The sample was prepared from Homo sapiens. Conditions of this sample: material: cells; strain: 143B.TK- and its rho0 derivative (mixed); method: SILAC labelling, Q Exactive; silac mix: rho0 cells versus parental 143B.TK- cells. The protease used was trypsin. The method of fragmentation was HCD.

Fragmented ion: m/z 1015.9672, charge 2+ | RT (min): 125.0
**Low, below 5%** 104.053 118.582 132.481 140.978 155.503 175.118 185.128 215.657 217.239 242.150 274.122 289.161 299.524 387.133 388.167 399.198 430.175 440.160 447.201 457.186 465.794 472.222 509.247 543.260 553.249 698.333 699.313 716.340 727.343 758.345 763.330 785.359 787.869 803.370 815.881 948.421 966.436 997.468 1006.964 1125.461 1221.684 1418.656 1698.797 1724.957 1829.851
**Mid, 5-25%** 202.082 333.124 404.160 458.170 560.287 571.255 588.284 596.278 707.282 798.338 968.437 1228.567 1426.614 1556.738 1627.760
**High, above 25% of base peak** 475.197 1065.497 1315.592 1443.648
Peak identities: Imm-M at 104.053, y1 at 175.118, int(AL) at 185.128, b2 at 202.082, int(LQ) at 242.150, int(MAA) at 274.122, y2 at 289.161, b3 at 333.124, b4-NH3 at 387.133, int(NMAA) at 388.167, b4 at 404.160, a5 at 447.201, b5-H2O at 457.186, b5-NH3 at 458.170, b5 at 475.197, y4 at 509.247, a6 at 560.287, b6-NH3 at 571.255, b6 at 588.284, y5 at 596.278, b7-H2O at 698.333, b7-NH3 at 699.313, b7 at 716.340, b8-H2O at 785.359, y7 at 798.338, b8 at 803.370, b9-H2O at 948.421, b9 at 966.436, y9 at 968.437, prec-H2O 2+ at 1006.964, y10 at 1065.497, y11 at 1228.567, y12 at 1315.592, y13-NH3 at 1426.614, y13 at 1443.648, y14 at 1556.738, y15 at 1627.760, y16 at 1698.797, y17 at 1829.851
Best hit: SNMAALQSYPGLSDSGYNR (99%)
Mods: none
Elemental formula: C85H131N25O31S
Calculated monoisotopic mass: 2029.9164 Da
Mass error: +1.7 ppm
Cleavages seen: 14 of 18
Protein: T-box transcription factor TBX15 (TBX15, Q96SF7)
Species: Homo sapiens
Measured neutral mass: 2029.920 Da